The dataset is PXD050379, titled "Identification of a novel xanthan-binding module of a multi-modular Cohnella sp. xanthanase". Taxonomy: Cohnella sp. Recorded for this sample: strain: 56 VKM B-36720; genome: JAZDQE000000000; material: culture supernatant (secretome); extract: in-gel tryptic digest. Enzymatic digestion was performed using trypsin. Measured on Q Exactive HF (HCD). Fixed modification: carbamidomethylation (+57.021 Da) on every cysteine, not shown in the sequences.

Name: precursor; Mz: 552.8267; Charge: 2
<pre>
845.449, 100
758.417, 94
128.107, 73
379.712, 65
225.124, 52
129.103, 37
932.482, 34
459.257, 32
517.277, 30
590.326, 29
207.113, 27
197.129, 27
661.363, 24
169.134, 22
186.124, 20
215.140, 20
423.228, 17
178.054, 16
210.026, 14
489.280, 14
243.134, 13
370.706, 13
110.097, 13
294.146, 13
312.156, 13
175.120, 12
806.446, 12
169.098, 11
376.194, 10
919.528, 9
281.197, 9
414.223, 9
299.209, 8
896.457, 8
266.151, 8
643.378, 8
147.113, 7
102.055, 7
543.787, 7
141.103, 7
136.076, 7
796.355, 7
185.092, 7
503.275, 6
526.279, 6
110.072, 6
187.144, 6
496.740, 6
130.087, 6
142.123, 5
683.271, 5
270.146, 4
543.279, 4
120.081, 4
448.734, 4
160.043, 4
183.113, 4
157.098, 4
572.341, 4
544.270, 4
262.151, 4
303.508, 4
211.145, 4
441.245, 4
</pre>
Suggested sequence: GKLYAIPTNK
Match probability: 90%
Modifications: none
Elemental formula: C51H85N13O14
Calculated mass: 1103.6339 Da
Share of listed intensity explained: 16%
Protein match: ABC transporter substrate-binding protein (KB449_19570, A0ABT6TMN1)
Protein positions: 176-185
Fragment ions: 147.113 is y1 +K, 459.257 is y4 +PTN, 572.341 is y5 +I, 643.378 is y6 +A, 806.446 is y7 +Y, 919.528 is y8 +L, 186.124 is b2 +GK, 299.209 is b3 +L, 129.103 is y1-H2O, 130.087 is y1-NH3, 441.245 is y4-H2O, 169.098 is b2-NH3, 281.197 is b3-H2O, 136.076 is imm Y